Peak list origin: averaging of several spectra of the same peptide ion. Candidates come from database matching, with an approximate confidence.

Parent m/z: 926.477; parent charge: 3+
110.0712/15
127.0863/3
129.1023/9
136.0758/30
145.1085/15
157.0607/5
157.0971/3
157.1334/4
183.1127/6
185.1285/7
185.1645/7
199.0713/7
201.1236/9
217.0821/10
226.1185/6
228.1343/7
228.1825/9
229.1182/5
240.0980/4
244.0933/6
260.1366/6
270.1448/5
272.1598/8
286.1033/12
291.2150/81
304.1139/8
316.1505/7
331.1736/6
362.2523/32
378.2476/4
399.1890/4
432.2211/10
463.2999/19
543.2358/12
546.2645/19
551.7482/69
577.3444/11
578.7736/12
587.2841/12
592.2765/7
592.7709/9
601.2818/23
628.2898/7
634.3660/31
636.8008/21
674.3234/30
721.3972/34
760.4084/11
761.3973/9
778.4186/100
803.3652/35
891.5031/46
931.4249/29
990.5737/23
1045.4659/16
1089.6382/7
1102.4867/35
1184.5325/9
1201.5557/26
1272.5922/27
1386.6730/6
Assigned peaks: 778.4186 [y7], 291.2150 [y1], 891.5031 [y8], 803.3652 [b6], 1102.4867 [b9], 721.3972 [y6], 362.2523 [y2], 634.3660 [y5], 674.3234 [b5], 931.4249 [b7], 1272.5922 [b11], 1201.5557 [b10], 990.5737 [y9], 463.2999 [y3], 546.2645 [b4], 1045.4659 [b8], 145.1085 [cleaved tag], 286.1033 [internal SSE-H2O], 577.3444 [y4], 760.4084 [y7-H2O], 432.2211 [b3], 217.0821 [internal SE], 201.1236 [internal LS], 1184.5325 [b10-NH3], 761.3973 [y7-NH3], 129.1023 [internal GV-CO], 304.1139 [internal SSE], 272.1598 [internal ALS], 228.1343 [internal GVA], 185.1285 [internal AL], 1089.6382 [y10], 316.1505 [internal SEV], 199.0713 [internal SE-H2O], 183.1127 [internal LS-H2O], 260.1366 [b1], 331.1736 [b2], 229.1182 [internal EV], 157.1334 [internal AL-CO], 157.0971 [internal GV]
Candidate: [iTRAQ4plex]-DATNQEQNGVALSSEVVIGSGNTAK[iTRAQ4plex]
Match confidence: very strong, 99%
Mods: an iTRAQ 4-plex tag on the N-terminus and an iTRAQ 4-plex tag on K25; Monoisotopic mass: 2776.4083 Da; Explained intensity: 74%; Order taken from the database: L12-E15

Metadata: The analysed material came from Plasmodium falciparum. Ions fragmented via HCD.